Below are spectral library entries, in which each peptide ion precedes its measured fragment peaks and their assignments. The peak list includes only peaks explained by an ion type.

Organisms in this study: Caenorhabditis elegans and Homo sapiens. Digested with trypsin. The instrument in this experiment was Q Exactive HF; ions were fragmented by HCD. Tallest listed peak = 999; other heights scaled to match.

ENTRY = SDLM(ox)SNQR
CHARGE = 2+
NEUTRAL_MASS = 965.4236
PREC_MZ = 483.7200
   mass/charge             RA     Annotation
--------------------------------------------
        84.045             65 Q-NH3 immonium
        86.097            999   L/I immonium
        87.056             41     N immonium
        88.040             55     D immonium
       101.072             54     Q immonium
       112.087             63 R-NH3 immonium
       158.093             46        y1-NH3+
       175.072            205            a2+
       175.119            367            y1+
       203.066            320            b2+
       286.151             67        y2-NH3+
       288.156             44            a3+
       294.148             55     y5-CH4SO++
       298.139             81        b3-H2O+
       303.178             69            y2+
       316.150            174            b3+
       326.147             52           y5++
       350.690            161     y6-CH4SO++
       382.689             65           y6++
       417.222            121            y3+
       451.724             46   prec-CH4SO++
       486.242             85        y4-H2O+
       487.227             49        y4-NH3+
       504.253            764            y4+
       587.290            396      y5-CH4SO+
       651.289            321            y5+
       700.374            156      y6-CH4SO+
       764.373             60            y6+
How sure: firm, 99%

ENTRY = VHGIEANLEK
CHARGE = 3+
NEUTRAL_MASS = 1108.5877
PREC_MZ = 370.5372
   mass/charge             RA     Annotation
--------------------------------------------
        84.045            232 E-H2O immonium
        84.081            321 K-NH3 immonium
        86.097            999   L/I immonium
        87.056            163     N immonium
       102.056            360     E immonium
       110.072            285     H immonium
       129.103            432        y1-H2O+
       130.087            291        y1-NH3+
       147.113            514            y1+
       237.135            377            b2+
       258.145            309        y2-H2O+
       276.156            148            y2+
       294.156            448            b3+
       308.171             55   internal HGI
       379.246            107            a4+
       389.241            124            y3+
       407.241            178            b4+
       486.256             88        y4-NH3+
       503.282             98            y4+
       536.284            105            b5+
       557.299             48        y5-NH3+
       574.321             60            y5+
How sure: firm, 99%

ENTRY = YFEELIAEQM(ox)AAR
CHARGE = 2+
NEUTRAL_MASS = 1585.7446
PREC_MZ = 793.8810
   mass/charge             RA     Annotation
--------------------------------------------
       120.081            483     F immonium
       136.076            999     Y immonium
       175.119            373            y1+
       283.144            585            a2+
       311.138            345            b2+
       440.178            145            b3+
       592.284            146            y5+
       657.330            132      y6-CH4SO+
       721.337            143            y6+
       728.371            322      y7-CH4SO+
       841.456            337      y8-CH4SO+
       905.449            271            y8+
       954.537            162      y9-CH4SO+
      1018.542            379            y9+
      1212.621            118     y11-CH4SO+
How sure: firm, 99%

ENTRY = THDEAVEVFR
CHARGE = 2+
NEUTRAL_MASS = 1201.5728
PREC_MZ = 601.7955
   mass/charge             RA     Annotation
--------------------------------------------
        84.045             82 E-H2O immonium
       102.055             80     E immonium
       110.072            536     H immonium
       120.081            188     F immonium
       143.117             68 internal AV-CO
       158.092             67        y1-NH3+
       171.112             75    internal AV
       175.119            426            y1+
       201.123            117 internal VE-CO
       211.120            182            a2+
       221.101             87        b2-H2O+
       229.118             98    internal VE
       239.114            875            b2+
       253.092            163    internal HD
       300.154             71   internal EAV
       305.161             91        y2-NH3+
       336.128             74        b3-H2O+
       354.141            199            b3+
       421.255            137            y3+
       550.299            104            y4+
       551.270            507           y9++
       649.370            149            y5+
       720.405            246            y6+
       849.448            306            y7+
       964.477            999            y8+
How sure: firm, 99%

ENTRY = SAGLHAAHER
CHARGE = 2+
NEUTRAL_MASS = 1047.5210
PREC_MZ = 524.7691
   mass/charge             RA     Annotation
--------------------------------------------
        86.097            190   L/I immonium
       110.072            642     H immonium
       131.082            228            a2+
       158.093             33        y1-NH3+
       159.077            203            b2+
       175.119            491            y1+
       181.108             47 internal HA-CO
       209.105            131    internal HA
       216.098            595            b3+
       223.155             41 internal LH-CO
       251.149             44    internal LH
       280.141             57   internal HAA
       301.187            137            a4+
       304.161             82            y2+
       308.172             73   internal GLH
       329.181             37            b4+
       360.681            999           y6++
       379.207             48  internal AGLH
       417.220             85           y7++
       424.195             54        y3-NH3+
       438.248            126            a5+
       441.220            135            y3+
       445.734            264           y8++
       448.233             55        b5-H2O+
       466.241            147            b5+
       481.249            128           y9++
       495.231             36        y4-NH3+
       509.285             46            a6+
       512.259            464            y4+
       515.761             71     prec-H2O++
       537.278             63            b6+
       566.271             38        y5-NH3+
       583.296            849            y5+
       608.314             38            b7+
       703.328             66        y6-NH3+
       720.355            593            y6+
       890.454            106            y8+
How sure: firm, 99%

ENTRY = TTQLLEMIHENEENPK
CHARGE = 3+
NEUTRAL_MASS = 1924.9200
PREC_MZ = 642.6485
   mass/charge             RA     Annotation
--------------------------------------------
       147.113            637            y1+
       175.107            440            a2+
       185.092            490        b2-H2O+
       203.103            292            b2+
       226.155            192        y2-H2O+
       244.165            999            y2+
       313.152            257        b3-H2O+
       358.209            230            y3+
       374.173            173   internal LEM
       487.254            211            y4+
       498.722            596           y8++
       620.785            190          y10++
       685.297            258          y11++
       730.333            243            y6+
       741.848            261          y12++
       798.388            211          y13++
       853.907            193      y14-NH3++
       859.372            339            y7+
       996.442            580            y8+
How sure: firm, 99%